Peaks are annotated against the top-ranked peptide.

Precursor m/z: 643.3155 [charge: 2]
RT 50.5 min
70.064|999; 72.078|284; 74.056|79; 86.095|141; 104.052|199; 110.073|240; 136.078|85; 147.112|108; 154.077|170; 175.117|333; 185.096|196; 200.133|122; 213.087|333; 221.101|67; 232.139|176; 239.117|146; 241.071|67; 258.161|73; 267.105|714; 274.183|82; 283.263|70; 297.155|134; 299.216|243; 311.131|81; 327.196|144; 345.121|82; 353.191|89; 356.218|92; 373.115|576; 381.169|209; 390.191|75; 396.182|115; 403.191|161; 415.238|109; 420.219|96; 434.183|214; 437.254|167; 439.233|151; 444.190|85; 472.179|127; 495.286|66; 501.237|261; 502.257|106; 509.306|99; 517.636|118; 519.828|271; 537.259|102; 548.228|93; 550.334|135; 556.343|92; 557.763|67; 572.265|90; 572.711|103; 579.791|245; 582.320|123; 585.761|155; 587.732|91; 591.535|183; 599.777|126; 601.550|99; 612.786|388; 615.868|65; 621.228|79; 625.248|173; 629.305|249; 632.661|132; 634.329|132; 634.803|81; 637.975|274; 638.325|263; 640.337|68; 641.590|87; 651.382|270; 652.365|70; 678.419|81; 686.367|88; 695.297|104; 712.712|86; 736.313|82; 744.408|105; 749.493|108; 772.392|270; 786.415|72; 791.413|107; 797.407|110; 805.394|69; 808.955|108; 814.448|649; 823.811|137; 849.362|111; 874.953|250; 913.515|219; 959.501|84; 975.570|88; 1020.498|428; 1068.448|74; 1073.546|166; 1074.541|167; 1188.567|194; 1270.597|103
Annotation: 175.12 y1 +R, 274.18 y2 +V, 437.25 y3 +Y, 550.33 y4 +I, 651.38 y5 +T, 814.45 y6 +Y, 913.52 y7 +V, 1073.55 y8 +C(+57.02), 1188.57 y9 +D, 213.09 b2 +PD, 373.12 b3 +C(+57.02), 472.18 b4 +V, 420.22 y3-NH3, 797.41 y6-NH3, 345.12 a3, 444.19 a4, 634.80 precursor-NH3^2, 70.06 imm. P, 72.08 imm. V, 86.10 imm. L/I, 136.08 imm. Y, 1074.54 y8+i
Plausible peptides:
1. PDC(+57.02)VYTIYVR (99%)
Modified residues: carbamidomethylation on C3
Chemical formula: C58H88N14O17S
Calculated monoisotopic mass: 1284.6173 Da
Error: -0.6 ppm
Bond coverage: 9 of 9
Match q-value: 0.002
Order not fixed by the main ion series: none

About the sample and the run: The sample was prepared from Morus alba. Experimental condition: material: suspension culture cells; extract: total protein, phenol extraction, tryptic digest; time: 72 h. Protease: trypsin. The fragmentation method was CID, and the measurements were made on 6550 iFunnel Q-TOF LC/MS.